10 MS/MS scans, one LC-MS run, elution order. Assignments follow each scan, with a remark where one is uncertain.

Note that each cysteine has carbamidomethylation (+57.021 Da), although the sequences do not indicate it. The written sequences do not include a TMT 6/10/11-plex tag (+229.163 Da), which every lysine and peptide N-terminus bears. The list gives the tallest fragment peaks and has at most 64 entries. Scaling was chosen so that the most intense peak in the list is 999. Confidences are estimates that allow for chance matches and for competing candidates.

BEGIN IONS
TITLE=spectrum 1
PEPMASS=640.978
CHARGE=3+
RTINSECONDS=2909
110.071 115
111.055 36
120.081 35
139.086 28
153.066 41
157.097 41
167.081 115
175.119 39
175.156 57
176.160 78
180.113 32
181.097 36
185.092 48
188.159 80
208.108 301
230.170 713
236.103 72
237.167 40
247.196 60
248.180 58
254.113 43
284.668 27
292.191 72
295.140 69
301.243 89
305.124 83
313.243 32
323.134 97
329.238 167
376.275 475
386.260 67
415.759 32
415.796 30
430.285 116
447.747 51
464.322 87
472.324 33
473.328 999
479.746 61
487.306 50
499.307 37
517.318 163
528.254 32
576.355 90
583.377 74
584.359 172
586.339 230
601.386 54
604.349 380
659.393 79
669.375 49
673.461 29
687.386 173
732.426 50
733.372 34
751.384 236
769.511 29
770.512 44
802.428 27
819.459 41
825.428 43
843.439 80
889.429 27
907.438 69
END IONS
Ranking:
1. VTSSM[Oxidation]SS[Phospho]PSMQPK	85%
2. VTSSM[Oxidation]S[Phospho]SPSMQPK	15%
PTMs: oxidation on M5 and phosphorylation on S7
Elemental formula: C71[13C]8H136N17[15N]2O29PS2
Calculated monoisotopic mass: 1919.9139 Da
Bond coverage: 10 of 12
From protein: Liprin-alpha-1 (PPFIA1, Q13136)
Order not fixed by the main ion series: S6-P8
Peak labels, assuming the first:
int(PS-CO) 157.097
int(PS-H2O) 167.081
int(PS) 185.092
cleaved tag 230.170
y_2++ 237.167
a_1 301.243
b_1 329.238
y_1 376.275
b_2 430.285
y_2 473.328
b_3-H2O 499.307
b_3 517.318
a_4 576.355
y_3-H2O 583.377
y_3-NH3 584.359
b_4-H2O 586.339
y_3 601.386
b_4 604.349
b_5-CH4SO 687.386
y_4 732.426
b_5-H2O 733.372
b_5 751.384
y_5-NH3 802.428
y_5 819.459
b_7-H3PO4 907.438

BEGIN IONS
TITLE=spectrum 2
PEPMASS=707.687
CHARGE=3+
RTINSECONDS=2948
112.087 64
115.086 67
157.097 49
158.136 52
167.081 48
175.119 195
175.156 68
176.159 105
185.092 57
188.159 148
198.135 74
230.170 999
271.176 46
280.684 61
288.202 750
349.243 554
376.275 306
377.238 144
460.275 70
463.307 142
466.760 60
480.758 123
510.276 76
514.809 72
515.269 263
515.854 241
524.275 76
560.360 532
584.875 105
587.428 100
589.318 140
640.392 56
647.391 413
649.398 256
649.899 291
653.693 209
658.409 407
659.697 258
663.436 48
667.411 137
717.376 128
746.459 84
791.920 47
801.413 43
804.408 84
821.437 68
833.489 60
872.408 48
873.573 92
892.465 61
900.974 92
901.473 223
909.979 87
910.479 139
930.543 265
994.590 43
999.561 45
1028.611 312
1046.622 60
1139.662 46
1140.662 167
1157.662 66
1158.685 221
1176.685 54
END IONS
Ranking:
1. FM[Oxidation]EQSRS[Phospho]PSVSPSK	75%
2. FM[Oxidation]EQS[Phospho]RSPSVSPSK	25%
From protein: Syndetin (VPS50, Q96JG6)
Peak labels, assuming the first:
R-NH3 immonium 112.087
cleaved tag 230.170
y_3++ 280.684
a_1 349.243
y_1 376.275
b_1 377.238
b_2-CH4SO 460.275
y_2 463.307
b_2 524.275
y_3 560.360
b_3-CH4SO 589.318
y_4 647.391
b_4-CH4SO 717.376
y_5 746.459
b_5-CH4SO 804.408
y_6 833.489
y_7 930.543
y_8-H3PO4 999.561

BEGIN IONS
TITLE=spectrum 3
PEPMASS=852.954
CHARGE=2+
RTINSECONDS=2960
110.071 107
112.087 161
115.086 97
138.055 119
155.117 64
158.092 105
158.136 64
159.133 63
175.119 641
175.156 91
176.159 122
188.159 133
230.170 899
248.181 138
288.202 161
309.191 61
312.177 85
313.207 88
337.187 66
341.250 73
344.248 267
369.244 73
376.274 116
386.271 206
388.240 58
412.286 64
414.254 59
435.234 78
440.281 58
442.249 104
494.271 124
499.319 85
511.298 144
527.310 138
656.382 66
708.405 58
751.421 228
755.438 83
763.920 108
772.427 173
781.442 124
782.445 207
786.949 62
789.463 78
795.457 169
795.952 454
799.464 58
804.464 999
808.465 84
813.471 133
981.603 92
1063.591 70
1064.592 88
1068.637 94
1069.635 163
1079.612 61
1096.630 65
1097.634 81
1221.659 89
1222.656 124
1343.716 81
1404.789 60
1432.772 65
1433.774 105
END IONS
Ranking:
1. RASPGTPLSPGS[Phospho]LR	90%
PTMs: phosphorylation on S12
Elemental formula: C67[13C]4H123N21[15N]O24P
Calculated monoisotopic mass: 1703.8923 Da
Bond coverage: 5 of 13
From protein: Solute carrier organic anion transporter family member 4A1 (SLCO4A1, Q96BD0)
Order not fixed by the main ion series: A2-T6, P7-S9, P10-S12
Peak labels:
R-NH3 immonium 112.087
y_1-NH3 158.092
y_1 175.119
cleaved tag 230.170
y_2 288.202
b_1 386.271
b_2-NH3 440.281
y_5-H3PO4 511.298
b_3-NH3 527.310
b_6 799.464
y_8-H3PO4 808.465
y_11-H3PO4 1063.591
y_11-H3PO4 M+1 1064.592
a_9 1068.637
b_9-NH3 1079.612
b_9 1096.630
b_9 M+1 1097.634
y_13-H3PO4 1221.659
y_13-H3PO4 M+1 1222.656

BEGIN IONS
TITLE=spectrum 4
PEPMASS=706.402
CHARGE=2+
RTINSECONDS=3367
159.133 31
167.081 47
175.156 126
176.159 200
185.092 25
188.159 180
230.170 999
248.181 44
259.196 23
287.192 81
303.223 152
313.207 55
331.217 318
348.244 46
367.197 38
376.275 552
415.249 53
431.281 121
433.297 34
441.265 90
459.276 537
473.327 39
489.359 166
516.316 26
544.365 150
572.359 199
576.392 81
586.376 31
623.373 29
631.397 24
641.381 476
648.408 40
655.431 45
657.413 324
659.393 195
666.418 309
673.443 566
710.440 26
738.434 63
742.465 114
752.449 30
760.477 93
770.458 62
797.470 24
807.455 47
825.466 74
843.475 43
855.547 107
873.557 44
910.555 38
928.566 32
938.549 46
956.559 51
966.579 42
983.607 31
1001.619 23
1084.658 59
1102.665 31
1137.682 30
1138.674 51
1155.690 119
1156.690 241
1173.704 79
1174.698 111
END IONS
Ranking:
1. TQLS[Phospho]PSIK	99%
PTMs: phosphorylation on S4
Elemental formula: C54[13C]8H109N12[15N]2O20P
Calculated monoisotopic mass: 1410.7889 Da
Bond coverage: 7 of 7
From protein: Biorientation of chromosomes in cell division protein 1-like 1 (BOD1L1, Q8NFC6)
Order not fixed by the main ion series: none
Peak labels:
int(PS-H2O) 167.081
int(PS) 185.092
cleaved tag 230.170
a_1 303.223
b_1 331.217
y_1 376.275
a_2 431.281
b_2-H2O 441.265
b_2 459.276
y_2 489.359
a_3 544.365
b_3 572.359
y_3 576.392
b_4-H3PO4 641.381
y_4-H2O 655.431
prec-H3PO4++ 657.413
y_4 673.443
b_5-H3PO4 738.434
y_5-H3PO4 742.465
b_6-H3PO4 825.466
y_6-H3PO4 855.547
b_7-H3PO4 938.549
y_7-H3PO4 983.607

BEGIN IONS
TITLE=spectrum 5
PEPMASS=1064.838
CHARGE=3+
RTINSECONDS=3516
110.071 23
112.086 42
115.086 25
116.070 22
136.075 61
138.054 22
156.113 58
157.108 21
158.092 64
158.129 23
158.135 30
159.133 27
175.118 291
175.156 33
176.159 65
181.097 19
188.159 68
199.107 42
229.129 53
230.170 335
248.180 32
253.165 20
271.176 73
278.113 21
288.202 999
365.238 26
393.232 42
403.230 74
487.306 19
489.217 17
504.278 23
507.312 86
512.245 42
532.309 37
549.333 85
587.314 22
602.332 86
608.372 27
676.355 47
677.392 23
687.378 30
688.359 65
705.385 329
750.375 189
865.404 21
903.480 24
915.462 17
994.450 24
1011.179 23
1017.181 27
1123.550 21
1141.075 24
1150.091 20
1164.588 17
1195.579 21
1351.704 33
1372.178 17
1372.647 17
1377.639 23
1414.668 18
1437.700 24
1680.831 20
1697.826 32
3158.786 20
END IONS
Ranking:
1. YRSS[Phospho]PTVYNSPTDKEDYM[Oxidation]TDLR	75%
2. YRS[Phospho]SPTVYNSPTDKEDYM[Oxidation]TDLR	10%
From protein: Transmembrane protein 209 (TMEM209, Q96SK2)
Peak labels, assuming the first:
R-NH3 immonium 112.086
Y immonium 136.075
y_1-H2O 157.108
y_1-NH3 158.092
y_1 175.118
int(PT-H2O) 181.097
int(PT) 199.107
cleaved tag 230.170
y_2-NH3 271.176
int(YN) 278.113
y_2 288.202
a_1 365.238
b_1 393.232
y_3 403.230
int(KE) 487.306
y_4 504.278
b_2-NH3 532.309
b_2 549.333
y_5-CH4SO 587.314
int(DKE) 602.332
a_3 608.372
b_4-H3PO4 705.385
y_6-CH4SO 750.375
y_7-CH4SO 865.404
b_6-H3PO4 903.480
int(PTDKED) 915.462
y_8-CH4SO 994.450
b_15-H2O++ 1123.550
b_16-H3PO4++ 1141.075
y_18++ 1195.579
y_9-CH4SO 1351.704
b_9 1377.639

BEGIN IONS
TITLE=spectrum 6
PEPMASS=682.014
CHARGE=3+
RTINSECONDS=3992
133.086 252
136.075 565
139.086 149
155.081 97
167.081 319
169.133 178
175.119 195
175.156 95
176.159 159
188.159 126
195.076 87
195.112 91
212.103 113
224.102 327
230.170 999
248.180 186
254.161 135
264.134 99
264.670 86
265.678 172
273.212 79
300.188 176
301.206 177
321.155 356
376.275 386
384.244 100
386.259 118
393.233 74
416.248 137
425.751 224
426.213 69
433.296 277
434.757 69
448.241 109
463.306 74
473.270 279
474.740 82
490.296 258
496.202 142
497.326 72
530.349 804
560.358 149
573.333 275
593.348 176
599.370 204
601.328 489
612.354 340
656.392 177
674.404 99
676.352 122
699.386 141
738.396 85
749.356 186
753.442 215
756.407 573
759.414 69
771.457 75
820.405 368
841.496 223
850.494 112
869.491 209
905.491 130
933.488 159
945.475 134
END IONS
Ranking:
1. AM[Oxidation]LDSGIYPPGS[Phospho]PGK	99%
PTMs: oxidation on M2 and phosphorylation on S12
Elemental formula: C82[13C]8H145N18[15N]2O29PS
Calculated monoisotopic mass: 2043.0154 Da
Bond coverage: 10 of 14
From protein: SNARE-associated protein Snapin (SNAPIN, O95295)
Order not fixed by the main ion series: L3-D4, S5-G6, P10-S12
Peak labels:
Y immonium 136.075
cleaved tag 230.170
y_3++ 265.678
a_1 273.212
y_4-H3PO4++ 300.188
b_1 301.206
y_1 376.275
b_2-CH4SO 384.244
y_7-H3PO4++ 425.751
y_6++ 426.213
y_2 433.296
b_2 448.241
y_7++ 474.740
b_3-CH4SO 497.326
y_3 530.349
y_4-H3PO4 599.370
b_4-CH4SO 612.354
y_5-H3PO4 656.392
b_4 676.352
b_5-CH4SO 699.386
y_6-H3PO4 753.442
b_6-CH4SO 756.407
b_6 820.405
y_7-H3PO4 850.494
b_7-CH4SO 869.491
a_7 905.491
b_7 933.488

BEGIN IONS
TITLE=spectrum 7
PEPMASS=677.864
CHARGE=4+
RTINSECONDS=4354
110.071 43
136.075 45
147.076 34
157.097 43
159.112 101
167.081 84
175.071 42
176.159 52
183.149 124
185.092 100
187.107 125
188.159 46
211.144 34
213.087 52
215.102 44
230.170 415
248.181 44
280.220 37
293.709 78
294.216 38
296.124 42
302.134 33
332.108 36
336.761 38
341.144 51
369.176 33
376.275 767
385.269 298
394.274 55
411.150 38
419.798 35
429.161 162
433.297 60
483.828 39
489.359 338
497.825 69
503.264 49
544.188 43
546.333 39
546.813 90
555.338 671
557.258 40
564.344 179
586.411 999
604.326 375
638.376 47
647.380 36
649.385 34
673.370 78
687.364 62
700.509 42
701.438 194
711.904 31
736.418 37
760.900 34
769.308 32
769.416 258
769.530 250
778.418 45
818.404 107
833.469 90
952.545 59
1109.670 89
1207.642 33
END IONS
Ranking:
1. KLS[Phospho]PQDPSEDVSSVDPLK	99%
PTMs: phosphorylation on S3
Elemental formula: C107[13C]12H198N24[15N]3O41P
Calculated monoisotopic mass: 2707.4290 Da
Bond coverage: 9 of 17
From protein: HCLS1-binding protein 3 (HS1BP3, Q53T59)
Order not fixed by the main ion series: S3-Q5, P7-D10, V11-V14
Peak labels:
int(SS-CO) 147.076
int(PS-CO) 157.097
int(VS-CO) 159.112
int(PS-H2O) 167.081
int(SS) 175.071
int(PL-CO) 183.149
int(PS) 185.092
int(VS) 187.107
int(PL) 211.144
int(DP) 213.087
int(DV) 215.102
cleaved tag 230.170
y_3++ 293.709
b_1++ 294.216
int(DVS) 302.134
int(SED) 332.108
int(PQD) 341.144
y_1 376.275
b_3-H3PO4++ 385.269
int(DPSE) 429.161
y_2 489.359
b_5-H3PO4++ 497.825
b_5++ 546.813
b_6-H3PO4++ 555.338
y_3 586.411
b_6++ 604.326
b_8-H3PO4++ 647.380
b_8-H2O++ 687.364
b_2 700.509
y_4 701.438
b_9-H3PO4++ 711.904
b_10-H3PO4++ 769.416
b_3-H3PO4 769.530
b_10++ 818.404
b_6-H3PO4 1109.670
b_6 1207.642

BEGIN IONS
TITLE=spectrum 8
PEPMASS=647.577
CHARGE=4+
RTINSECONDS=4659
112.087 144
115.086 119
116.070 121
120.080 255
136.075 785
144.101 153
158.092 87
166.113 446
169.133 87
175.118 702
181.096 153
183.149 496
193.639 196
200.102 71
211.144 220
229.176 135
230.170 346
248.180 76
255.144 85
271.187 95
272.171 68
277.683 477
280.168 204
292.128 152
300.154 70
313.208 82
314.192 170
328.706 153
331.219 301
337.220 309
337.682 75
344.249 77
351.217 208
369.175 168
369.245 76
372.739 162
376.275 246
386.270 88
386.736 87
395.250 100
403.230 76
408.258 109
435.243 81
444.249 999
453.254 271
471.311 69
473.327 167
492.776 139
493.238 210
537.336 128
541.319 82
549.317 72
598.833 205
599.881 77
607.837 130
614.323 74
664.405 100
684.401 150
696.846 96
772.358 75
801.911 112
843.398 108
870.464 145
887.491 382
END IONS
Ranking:
1. RVS[Phospho]FADPIYQAGLADDIDRR	99%
PTMs: phosphorylation on S3
Elemental formula: C107[13C]4H177N31[15N]O37P
Calculated monoisotopic mass: 2586.2795 Da
Bond coverage: 7 of 19
From protein: Telomere-associated protein RIF1 (RIF1, Q5UIP0)
Order not fixed by the main ion series: V2-D6, P7-I8, Y9-D15, I17-D18
Peak labels:
R-NH3 immonium 112.087
F immonium 120.080
Y immonium 136.075
y_1-NH3 158.092
y_2++ 166.113
y_1 175.118
int(PI-CO) 183.149
b_1++ 193.639
int(QA) 200.102
int(PI) 211.144
cleaved tag 230.170
b_3-H3PO4++ 277.683
y_4++ 280.168
int(YQ) 292.128
int(LAD) 300.154
y_2-H2O 313.208
y_2-NH3 314.192
y_2 331.219
y_5++ 337.682
b_4-H3PO4++ 351.217
b_1 386.270
b_5-H3PO4++ 386.736
b_6-H3PO4++ 444.249
b_7-H3PO4++ 492.776
b_6++ 493.238
y_4-H2O 541.319
b_8-H3PO4++ 549.317
y_12++ 696.846
y_6-NH3 772.358
y_14++ 801.911
y_7-NH3 843.398
b_6-H3PO4 887.491

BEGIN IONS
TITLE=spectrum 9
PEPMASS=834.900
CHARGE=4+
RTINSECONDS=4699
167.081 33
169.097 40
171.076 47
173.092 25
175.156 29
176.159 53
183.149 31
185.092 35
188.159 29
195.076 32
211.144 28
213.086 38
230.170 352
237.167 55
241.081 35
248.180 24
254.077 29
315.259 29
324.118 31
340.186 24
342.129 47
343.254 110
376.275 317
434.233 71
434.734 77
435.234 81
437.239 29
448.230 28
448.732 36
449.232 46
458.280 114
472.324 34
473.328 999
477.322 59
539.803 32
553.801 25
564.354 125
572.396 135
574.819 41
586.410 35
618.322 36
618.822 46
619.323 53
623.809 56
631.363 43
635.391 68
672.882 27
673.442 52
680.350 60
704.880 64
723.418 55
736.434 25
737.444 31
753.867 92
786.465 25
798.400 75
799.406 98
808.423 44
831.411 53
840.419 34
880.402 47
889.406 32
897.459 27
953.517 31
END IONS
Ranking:
1. SFS[Phospho]KEELM[Oxidation]SS[Phospho]DLEETAGSTSIPK	25%
2. SFS[Phospho]KEELM[Oxidation]S[Phospho]SDLEETAGSTSIPK	20%
3. S[Phospho]FSKEELM[Oxidation]SS[Phospho]DLEETAGSTSIPK	15%
4. S[Phospho]FSKEELM[Oxidation]S[Phospho]SDLEETAGSTSIPK	15%
Peak labels, assuming the first:
int(TA) 173.092
int(IP-CO) 183.149
int(IP) 211.144
cleaved tag 230.170
y_2++ 237.167
y_1 376.275
y_2 473.328
b_6-H3PO4++ 574.819
y_3 586.410
b_6++ 623.809
b_7-H3PO4++ 631.363
y_4 673.442
b_7++ 680.350
b_8-H3PO4++ 704.880
b_8++ 753.867
b_11-H3PO4++ 889.406

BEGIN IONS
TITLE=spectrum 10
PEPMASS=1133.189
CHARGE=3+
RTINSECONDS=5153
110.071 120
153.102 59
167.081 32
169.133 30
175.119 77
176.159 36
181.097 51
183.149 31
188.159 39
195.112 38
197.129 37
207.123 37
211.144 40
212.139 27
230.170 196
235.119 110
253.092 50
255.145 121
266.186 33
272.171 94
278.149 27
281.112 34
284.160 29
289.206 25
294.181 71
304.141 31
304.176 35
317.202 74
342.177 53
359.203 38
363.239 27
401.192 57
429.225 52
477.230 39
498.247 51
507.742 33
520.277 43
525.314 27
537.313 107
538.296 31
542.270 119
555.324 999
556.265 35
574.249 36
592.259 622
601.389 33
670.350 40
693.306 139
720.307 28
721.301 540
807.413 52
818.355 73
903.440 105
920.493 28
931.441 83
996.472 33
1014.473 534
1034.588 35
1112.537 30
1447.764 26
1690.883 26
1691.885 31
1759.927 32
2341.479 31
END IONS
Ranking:
1. SCDEPLT[Phospho]PPPHS[Phospho]PTSMLQLIHDPVSPR	90%
PTMs: phosphorylation on T7 and phosphorylation on S12
Elemental formula: C138[13C]4H228N37[15N]O50P2S2
Calculated monoisotopic mass: 3396.5488 Da
Bond coverage: 14 of 26
From protein: Lysine-specific demethylase 2A (KDM2A, Q9Y2K7)
Order not fixed by the main ion series: T7-S12, P13-L19, P23-V24
Peak labels:
H immonium 110.071
int(PV-CO) 169.133
y_1 175.119
int(PL-CO) 183.149
int(PP) 195.112
int(PV) 197.129
int(PH-CO) 207.123
int(PL) 211.144
cleaved tag 230.170
int(PH) 235.119
int(HD) 253.092
y_2-NH3 255.145
y_2 272.171
int(PVS) 284.160
a_1 289.206
b_1 317.202
y_3-NH3 342.177
y_3 359.203
int(PPPH) 429.225
b_2 477.230
y_5-H2O 537.313
y_5-NH3 538.296
y_5 555.324
b_3-H2O 574.249
b_3 592.259
y_6 670.350
a_4 693.306
b_4 721.301
y_7 807.413
b_5 818.355
a_6 903.440
y_8 920.493
b_6 931.441
b_7-H3PO4 1014.473
y_15 1690.883
y_15 M+1 1691.885
y_16-H3PO4 1759.927

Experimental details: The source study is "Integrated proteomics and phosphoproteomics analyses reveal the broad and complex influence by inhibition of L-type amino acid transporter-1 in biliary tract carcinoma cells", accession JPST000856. Origin (species): Homo sapiens. Four biliary tract cancer cell lines were treated with the LAT1-specific inhibitor JPH203 to examine changes in protein expression and phosphorylation signalling. Treated and control samples of each cell line were labelled with tandem mass tags and analysed as whole proteome and as IMAC-enriched phosphoproteome, each labelled set split into several fractions. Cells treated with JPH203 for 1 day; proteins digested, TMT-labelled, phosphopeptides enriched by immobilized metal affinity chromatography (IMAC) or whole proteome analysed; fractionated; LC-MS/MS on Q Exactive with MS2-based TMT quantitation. The sample: strain: KKU-100; material: biliary tract cancer cells; extract: IMAC phosphopeptide enrichment. enzyme=trypsin. Run on Q Exactive.